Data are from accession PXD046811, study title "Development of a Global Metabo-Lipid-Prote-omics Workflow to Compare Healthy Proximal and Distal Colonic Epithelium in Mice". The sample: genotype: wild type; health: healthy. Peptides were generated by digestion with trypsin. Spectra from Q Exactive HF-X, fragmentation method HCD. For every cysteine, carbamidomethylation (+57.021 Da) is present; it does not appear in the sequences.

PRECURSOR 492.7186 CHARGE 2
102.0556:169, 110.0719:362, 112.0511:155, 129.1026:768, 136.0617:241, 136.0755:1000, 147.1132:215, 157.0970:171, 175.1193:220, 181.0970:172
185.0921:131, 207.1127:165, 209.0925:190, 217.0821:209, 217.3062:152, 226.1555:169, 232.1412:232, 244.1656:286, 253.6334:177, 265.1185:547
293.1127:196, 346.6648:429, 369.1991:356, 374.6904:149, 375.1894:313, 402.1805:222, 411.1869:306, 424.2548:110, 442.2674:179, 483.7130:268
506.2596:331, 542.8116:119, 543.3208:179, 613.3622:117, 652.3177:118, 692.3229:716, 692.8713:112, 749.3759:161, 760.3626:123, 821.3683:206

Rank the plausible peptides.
{"YEGEHHGR": "very strong"}

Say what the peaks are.
102.0556: imm. E; 110.0719: imm. H; 136.0755: imm. Y; 175.1193: y(1); 232.1412: y(2); 253.6334: y(4)²⁺; 265.1185: a(2); 293.1127: b(2); 346.6648: y(6)²⁺; 369.1991: y(3); 402.1805: y(7)-H2O²⁺; 411.1869: y(7)²⁺; 483.7130: prec-H2O²⁺; 506.2596: y(4); 692.3229: y(6); 821.3683: y(7)

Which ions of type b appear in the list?
b2.